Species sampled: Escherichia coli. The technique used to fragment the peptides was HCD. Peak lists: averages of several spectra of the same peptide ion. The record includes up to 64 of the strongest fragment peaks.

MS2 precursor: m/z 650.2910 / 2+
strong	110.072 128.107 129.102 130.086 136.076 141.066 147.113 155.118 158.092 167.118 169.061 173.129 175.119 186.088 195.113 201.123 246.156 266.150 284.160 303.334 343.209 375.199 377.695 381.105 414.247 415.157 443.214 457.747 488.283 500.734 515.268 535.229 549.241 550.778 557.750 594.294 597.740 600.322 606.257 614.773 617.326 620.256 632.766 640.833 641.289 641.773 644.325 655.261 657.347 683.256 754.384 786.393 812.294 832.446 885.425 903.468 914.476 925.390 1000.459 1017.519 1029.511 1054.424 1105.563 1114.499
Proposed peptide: ANNDMHELEAR - 99%
Modifications: none | Theoretical neutral mass: 1298.5673 Da | Order not shown by the fragments: none
Matched peaks:
  110.072 imm(H)
  158.092 a2
  169.061 b2-NH3
  175.119 y1
  186.088 b2
  246.156 y2
  375.199 y3
  377.695 y6++
  415.157 b4
  443.214 y7++
  488.283 y4
  500.734 y8++
  549.241 y9-NH3++
  557.750 y9++
  606.257 y10-NH3++
  614.773 y10++
  617.326 y5
  641.289 p-H2O++
  641.773 p-NH3++
  655.261 a6
  683.256 b6
  754.384 y6
  812.294 b7
  885.425 y7
  925.390 b8
  1000.459 y8
  1054.424 b9
  1114.499 y9